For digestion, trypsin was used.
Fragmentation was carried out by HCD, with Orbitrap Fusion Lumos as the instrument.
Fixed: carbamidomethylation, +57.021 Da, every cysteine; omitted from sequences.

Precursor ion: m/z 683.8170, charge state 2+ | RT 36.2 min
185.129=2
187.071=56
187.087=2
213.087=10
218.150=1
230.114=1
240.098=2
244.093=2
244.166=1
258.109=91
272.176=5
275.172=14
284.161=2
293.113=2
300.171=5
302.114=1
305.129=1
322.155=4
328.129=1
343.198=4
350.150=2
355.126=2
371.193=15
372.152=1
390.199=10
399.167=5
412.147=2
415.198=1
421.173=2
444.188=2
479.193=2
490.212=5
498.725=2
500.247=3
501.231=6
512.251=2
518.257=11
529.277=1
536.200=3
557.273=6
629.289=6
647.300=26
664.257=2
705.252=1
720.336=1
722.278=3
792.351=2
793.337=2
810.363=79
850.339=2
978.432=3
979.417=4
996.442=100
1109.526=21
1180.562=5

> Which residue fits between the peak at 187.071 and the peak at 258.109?
Peak-to-peak difference 71.038; matches alanine (A), residue mass 71.037.

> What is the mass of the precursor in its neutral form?
Result 1365.619 Da; calc: (m/z − 1.00728) × 2.

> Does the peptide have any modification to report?
Modifications to report: none.

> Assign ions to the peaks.
218.15: y2+
275.17: y3+
390.20: y4+
518.26: y5+
647.30: y6+
810.36: y7+
996.44: y8+
498.73: y8++
1109.53: y9+
1180.56: y10+
187.07: b2+
258.11: b3+
371.19: b4+
557.27: b5+
720.34: b6+
500.25: y5-H2O+
501.23: y5-NH3+
629.29: y6-H2O+
792.35: y7-H2O+
793.34: y7-NH3+
978.43: y8-H2O+
979.42: y8-NH3+
490.21: y8-NH3++
240.10: b3-H2O+
230.11: a3+
343.20: a4+
529.28: a5+
185.13: internal-AL
244.09: internal-QD
272.18: internal-LW-CO
293.11: internal-YE
300.17: internal-LW
322.16: internal-WY-CO
350.15: internal-WY
372.15: internal-QDGA
421.17: internal-YEQ
479.19: internal-WYE
536.20: internal-YEQD

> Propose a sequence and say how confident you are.
1. DAALWYEQDGAK, 0.99

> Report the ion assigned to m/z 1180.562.
The ion y10+ accounts for m/z 1180.562: the last 10 residues (ALWYEQDGAK), charge 1+.